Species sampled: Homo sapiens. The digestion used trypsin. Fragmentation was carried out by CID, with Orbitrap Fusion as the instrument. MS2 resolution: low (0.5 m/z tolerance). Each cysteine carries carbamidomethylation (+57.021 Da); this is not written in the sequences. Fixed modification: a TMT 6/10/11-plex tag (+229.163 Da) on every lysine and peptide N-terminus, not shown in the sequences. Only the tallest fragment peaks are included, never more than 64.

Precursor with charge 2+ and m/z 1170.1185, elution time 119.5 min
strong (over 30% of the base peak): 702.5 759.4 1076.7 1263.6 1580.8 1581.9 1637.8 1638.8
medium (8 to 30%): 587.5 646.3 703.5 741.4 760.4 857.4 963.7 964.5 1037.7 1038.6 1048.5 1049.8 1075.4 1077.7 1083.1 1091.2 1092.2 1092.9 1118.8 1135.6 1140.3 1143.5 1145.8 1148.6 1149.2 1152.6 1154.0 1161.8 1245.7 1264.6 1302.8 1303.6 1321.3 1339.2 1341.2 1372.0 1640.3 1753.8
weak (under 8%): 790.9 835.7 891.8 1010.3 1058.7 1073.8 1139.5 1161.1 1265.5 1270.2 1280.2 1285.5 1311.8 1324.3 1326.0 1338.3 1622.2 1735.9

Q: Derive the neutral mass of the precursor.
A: First m/z − 1.00728, then × 2: 2338.222 Da.

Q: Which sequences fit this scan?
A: KDFNLPEYDLNVEER, probability 99%

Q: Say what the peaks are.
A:
m/z 759.4: y6
m/z 1580.8: b9
m/z 1076.7: b5
m/z 702.5: b2
m/z 1263.6: y10
m/z 1638.8: y13 isotope
m/z 1581.9: b9 isotope
m/z 1637.8: y13
m/z 1264.6: y10 isotope
m/z 963.7: b4
m/z 760.4: y6 isotope
m/z 1077.7: b5 isotope
m/z 1148.6: y9-H2O
m/z 1302.8: b7
m/z 1083.1: b14^2
m/z 857.4: y7-NH3
m/z 587.5: b1
m/z 1037.7: y8
m/z 703.5: b2 isotope
m/z 1303.6: b7 isotope
m/z 646.3: y5
m/z 1145.8: a6
m/z 741.4: y6-H2O
m/z 1245.7: y10-H2O
m/z 1058.7: b5-H2O
m/z 1735.9: y14-NH3
m/z 790.9: b9^2
m/z 1161.1: parent-H2O^2

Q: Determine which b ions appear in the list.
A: b1, b2, b4, b5, b7, b9 and b14.

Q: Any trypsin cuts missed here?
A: 1, namely after K1.

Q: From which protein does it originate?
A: Erbin (ERBIN, Q96RT1), residues 726 to 740.